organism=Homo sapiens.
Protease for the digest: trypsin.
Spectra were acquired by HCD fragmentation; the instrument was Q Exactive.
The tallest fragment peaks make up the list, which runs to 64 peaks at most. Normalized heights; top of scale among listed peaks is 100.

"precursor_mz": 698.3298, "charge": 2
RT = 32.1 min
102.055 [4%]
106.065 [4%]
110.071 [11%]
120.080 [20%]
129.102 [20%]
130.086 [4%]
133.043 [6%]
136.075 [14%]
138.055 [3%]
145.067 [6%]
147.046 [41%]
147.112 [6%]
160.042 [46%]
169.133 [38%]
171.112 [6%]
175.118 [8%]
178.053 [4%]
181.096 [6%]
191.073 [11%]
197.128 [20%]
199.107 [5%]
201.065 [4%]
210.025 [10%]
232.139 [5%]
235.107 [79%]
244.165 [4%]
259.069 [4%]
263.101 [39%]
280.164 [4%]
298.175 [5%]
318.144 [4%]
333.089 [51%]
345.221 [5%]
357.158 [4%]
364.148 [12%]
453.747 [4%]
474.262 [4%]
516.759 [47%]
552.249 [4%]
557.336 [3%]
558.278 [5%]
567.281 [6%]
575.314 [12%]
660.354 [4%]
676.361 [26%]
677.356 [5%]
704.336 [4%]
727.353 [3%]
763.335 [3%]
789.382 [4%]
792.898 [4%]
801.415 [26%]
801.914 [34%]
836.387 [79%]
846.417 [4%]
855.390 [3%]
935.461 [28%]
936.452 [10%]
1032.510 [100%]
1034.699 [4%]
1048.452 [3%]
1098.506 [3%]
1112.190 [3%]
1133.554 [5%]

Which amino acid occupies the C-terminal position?
It is arginine (R).

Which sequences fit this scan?
DFTPVC[Carbamidomethyl]TTELGR, 99%

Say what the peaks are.
102.055: imm. E | 120.080: imm. F | 133.043: imm. C(cam) | 169.133: int. PV-CO | 171.112: int. LG | 175.118: y1 | 181.096: int. TP-H2O | 197.128: int. PV | 199.107: int. TP | 232.139: y2 | 235.107: a2 | 263.101: b2 | 280.164: int. TPV-H2O | 298.175: int. TPV | 345.221: y3 | 357.158: int. PVC[Carbamidomethyl] | 364.148: b3 | 474.262: y4 | 516.759: y9++ | 558.278: y5-NH3 | 567.281: y10++ | 575.314: y5 | 676.361: y6 | 836.387: y7 | 935.461: y8 | 1032.510: y9 | 1133.554: y10